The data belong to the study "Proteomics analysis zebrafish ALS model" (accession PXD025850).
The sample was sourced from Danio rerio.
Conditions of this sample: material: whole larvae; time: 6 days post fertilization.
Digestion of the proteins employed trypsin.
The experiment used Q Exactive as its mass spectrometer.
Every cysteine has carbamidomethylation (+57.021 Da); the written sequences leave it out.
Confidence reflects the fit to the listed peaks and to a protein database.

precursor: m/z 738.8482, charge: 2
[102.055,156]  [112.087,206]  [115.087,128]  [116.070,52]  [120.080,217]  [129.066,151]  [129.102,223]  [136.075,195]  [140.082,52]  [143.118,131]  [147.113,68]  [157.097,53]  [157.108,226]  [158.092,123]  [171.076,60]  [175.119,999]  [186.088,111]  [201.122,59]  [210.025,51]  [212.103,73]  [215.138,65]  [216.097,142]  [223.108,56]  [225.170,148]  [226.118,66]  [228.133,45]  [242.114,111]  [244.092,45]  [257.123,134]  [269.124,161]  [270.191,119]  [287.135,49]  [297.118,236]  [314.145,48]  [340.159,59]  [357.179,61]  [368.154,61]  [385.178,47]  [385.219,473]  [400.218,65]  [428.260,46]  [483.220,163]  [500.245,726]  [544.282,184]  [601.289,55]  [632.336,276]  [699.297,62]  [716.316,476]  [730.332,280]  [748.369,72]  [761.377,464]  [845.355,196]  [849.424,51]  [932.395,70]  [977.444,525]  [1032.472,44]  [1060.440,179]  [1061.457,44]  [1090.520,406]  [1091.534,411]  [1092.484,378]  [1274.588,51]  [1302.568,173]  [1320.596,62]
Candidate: RLDDTDESQLER - 0.99
Molecular formula: C58H97N19O26 | Theoretical neutral mass: 1475.6852 Da | Precursor error: -2.3 ppm | Intensity explained: 61% | Bond coverage: 10 of 11 | Protein match: Titin isoform X1 (ttn.2, A0AC58GHF7) | Organism: Danio rerio | Precursor neutral mass: 1475.682 Da | Order not shown by the fragments: L10-E11
Labelled peaks: 102.06 is Imm-E; 112.09 is Imm-R-NH3; 157.11 is y1-H2O+; 158.09 is y1-NH3+; 175.12 is y1+; 216.10 is internal SQ; 270.19 is b2+; 287.14 is y2-NH3+; 385.22 is b3+; 400.22 is y3-NH3+; 483.22 is b4-NH3+; 500.25 is b4+; 601.29 is b5+; 632.34 is y5+; 699.30 is b6-NH3+; 716.32 is b6+; 730.33 is prec-NH3++; 761.38 is y6+; 845.36 is b7+; 932.40 is b8+; 977.44 is y8+; 1060.44 is b9+; 1092.48 is y9+; 1274.59 is a11+; 1302.57 is b11+; 1320.60 is y11+